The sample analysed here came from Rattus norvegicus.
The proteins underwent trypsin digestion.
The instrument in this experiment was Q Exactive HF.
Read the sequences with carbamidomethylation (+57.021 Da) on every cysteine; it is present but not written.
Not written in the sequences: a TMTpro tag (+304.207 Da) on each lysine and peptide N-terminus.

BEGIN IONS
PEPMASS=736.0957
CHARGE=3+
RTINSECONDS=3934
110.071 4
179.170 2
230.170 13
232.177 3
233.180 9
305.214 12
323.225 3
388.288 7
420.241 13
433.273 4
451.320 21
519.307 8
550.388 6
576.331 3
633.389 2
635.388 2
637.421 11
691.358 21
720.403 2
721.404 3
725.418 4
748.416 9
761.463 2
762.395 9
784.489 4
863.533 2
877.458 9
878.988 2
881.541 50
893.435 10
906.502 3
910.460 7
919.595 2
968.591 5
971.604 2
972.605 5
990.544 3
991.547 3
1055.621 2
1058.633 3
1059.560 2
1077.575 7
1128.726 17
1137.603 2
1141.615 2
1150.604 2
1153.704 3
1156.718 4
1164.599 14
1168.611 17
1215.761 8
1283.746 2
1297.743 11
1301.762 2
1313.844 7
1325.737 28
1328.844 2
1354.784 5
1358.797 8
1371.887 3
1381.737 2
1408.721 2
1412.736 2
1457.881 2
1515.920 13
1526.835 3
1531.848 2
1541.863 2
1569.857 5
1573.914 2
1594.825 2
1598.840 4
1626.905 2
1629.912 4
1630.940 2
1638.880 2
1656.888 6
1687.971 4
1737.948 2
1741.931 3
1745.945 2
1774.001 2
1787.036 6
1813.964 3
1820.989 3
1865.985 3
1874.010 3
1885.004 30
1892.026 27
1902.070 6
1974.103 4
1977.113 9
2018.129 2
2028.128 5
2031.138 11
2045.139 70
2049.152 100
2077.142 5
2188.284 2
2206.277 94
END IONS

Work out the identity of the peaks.
451.320 y1 +K, 550.388 y2 +V, 637.421 y3 +S, 784.489 y4 +F, 881.541 y5 +P, 1313.844 y6 +K, 1515.920 y8 +AM, 1630.940 y9 +D, 1687.971 y10 +G, 1787.036 y11 +V, 420.241 b1 +D, 519.307 b2 +V, 576.331 b3 +G, 691.358 b4 +D, 762.395 b5 +A, 893.435 b6 +M, 1325.737 b7 +K, 1569.857 b9 +PF, 1656.888 b10 +S, 863.533 y5-H2O, 1638.880 b10-H2O, 1737.948 b11-H2O, 1297.743 a7, 1541.863 a9, 2206.277 precursor, 635.388 internal AMK, 305.214 cleaved tag

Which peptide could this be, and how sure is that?
DVGDAMKPFSVK [0.99]

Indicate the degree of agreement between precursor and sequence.
Error +0.2 ppm vs. calculated m/z 736.0956.

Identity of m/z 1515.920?
Ion y8 is the peak at m/z 1515.920: the last 8 residues (AMKPFSVK), charge 1+.

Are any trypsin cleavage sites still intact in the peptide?
None were missed.

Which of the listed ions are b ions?
b1, b2, b3, b4, b5, b6, b7, b9 and b10.